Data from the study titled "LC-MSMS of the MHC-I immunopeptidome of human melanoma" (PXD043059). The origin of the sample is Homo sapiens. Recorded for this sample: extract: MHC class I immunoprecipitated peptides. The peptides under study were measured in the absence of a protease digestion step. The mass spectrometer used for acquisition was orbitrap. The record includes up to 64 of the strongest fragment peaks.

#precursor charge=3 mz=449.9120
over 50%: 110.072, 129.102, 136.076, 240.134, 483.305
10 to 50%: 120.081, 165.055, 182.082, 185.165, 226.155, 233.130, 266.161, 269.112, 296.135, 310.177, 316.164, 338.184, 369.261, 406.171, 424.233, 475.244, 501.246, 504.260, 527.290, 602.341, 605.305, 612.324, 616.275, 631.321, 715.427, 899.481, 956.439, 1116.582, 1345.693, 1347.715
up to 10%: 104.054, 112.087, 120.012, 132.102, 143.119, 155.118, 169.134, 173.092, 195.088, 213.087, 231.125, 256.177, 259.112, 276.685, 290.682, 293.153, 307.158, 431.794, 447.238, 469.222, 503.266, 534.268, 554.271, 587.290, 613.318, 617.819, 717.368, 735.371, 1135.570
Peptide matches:
- IVRNPYTGHKY - almost certain, 99%
Modifications: none; Monoisotopic mass: 1346.7095 Da; Intensity explained: 41%; Backbone bonds with an ion: 10 of 10; From protein: Mitogen-activated protein kinase kinase kinase kinase 5 (MAP4K5, Q9Y4K4); Protein positions: 627-637; Order taken from the database: none
Matched peaks:
* 182.082 = y1
* 310.177 = y2
* 447.238 = y3
* 504.260 = y4
* 605.305 = y5
* 1135.570 = y9
* 617.819 = y10^2
* 369.261 = b3
* 483.305 = b4
* 290.682 = b5^2
* 293.153 = y2-NH3
* 587.290 = y5-H2O
* 185.165 = a2
* 1347.715 = prec
* 296.135 = internal TGH
* 424.233 = internal TGHK
* 110.072 = immonium H
* 112.087 = immonium R-NH3
* 136.076 = immonium Y